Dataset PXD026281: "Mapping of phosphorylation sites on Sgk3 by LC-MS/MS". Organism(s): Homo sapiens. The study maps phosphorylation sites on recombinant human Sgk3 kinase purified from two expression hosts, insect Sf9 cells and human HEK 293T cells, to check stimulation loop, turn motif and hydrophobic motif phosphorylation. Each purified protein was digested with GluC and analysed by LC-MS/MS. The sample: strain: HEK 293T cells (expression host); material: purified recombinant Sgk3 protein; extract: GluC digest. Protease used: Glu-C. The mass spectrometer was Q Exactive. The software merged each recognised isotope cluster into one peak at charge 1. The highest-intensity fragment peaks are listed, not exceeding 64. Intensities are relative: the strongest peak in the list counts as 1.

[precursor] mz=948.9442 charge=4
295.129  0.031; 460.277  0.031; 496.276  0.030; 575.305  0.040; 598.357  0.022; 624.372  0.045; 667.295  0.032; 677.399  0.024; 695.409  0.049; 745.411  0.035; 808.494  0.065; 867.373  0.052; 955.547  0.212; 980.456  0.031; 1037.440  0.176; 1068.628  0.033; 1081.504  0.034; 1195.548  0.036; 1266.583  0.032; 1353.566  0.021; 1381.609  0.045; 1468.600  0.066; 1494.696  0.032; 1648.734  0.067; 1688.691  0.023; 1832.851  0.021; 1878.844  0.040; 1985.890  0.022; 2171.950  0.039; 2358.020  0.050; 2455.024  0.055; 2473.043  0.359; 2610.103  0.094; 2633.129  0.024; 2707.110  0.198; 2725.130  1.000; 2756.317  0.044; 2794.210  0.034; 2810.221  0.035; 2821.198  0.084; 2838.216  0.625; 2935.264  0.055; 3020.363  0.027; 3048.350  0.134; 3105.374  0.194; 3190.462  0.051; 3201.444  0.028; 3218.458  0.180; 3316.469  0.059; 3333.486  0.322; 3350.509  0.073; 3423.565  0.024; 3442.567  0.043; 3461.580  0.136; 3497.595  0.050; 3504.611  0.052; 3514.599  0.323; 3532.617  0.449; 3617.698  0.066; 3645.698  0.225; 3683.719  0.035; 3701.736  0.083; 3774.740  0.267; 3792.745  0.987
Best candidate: GRC(+57.02)GGRMFDC(+57.02)RDVAFTVGEGEDHDIPIGIDKALE 99%
PTMs: carbamidomethylation on C3 and carbamidomethylation on C10
Calculated mass: 3791.7454 Da
Precursor error: +0.6 ppm
Explained intensity: 84%
Cleavages seen: 18 of 33
Source protein: Peptidyl-prolyl cis-trans isomerase FKBP5 (FKBP5, Q13451)
Neutral mass: 3791.748 Da
Residues the ladder does not order: G1-D9, C10-R11, V13-V17, G18-E19, G20-E21
Identified fragments: y4 (460.277) | internal PIGID (496.276) | y5 (575.305) | internal PIGIDK (624.372) | y7 (745.411) | y9 (955.547) | b9 (1037.440) | y10 (1068.628) | b11 (1353.566) | b12 (1468.600) | b17 (1985.890) | b19 (2171.950) | b21 (2358.020) | b22-H2O (2455.024) | b22 (2473.043) | b23 (2610.103) | b24-H2O (2707.110) | b24 (2725.130) | y25 (2756.317) | a25 (2810.221) | b25-NH3 (2821.198) | b25 (2838.216) | b26 (2935.264) | a27 (3020.363) | b27 (3048.350) | b28 (3105.374) | a29 (3190.462) | b29-NH3 (3201.444) | b29 (3218.458) | b30-NH3 (3316.469) | b30 (3333.486) | b31 (3461.580) | a32 (3504.611) | b32-H2O (3514.599) | b32 (3532.617) | a33 (3617.698) | b33 (3645.698) | precursor (3792.745)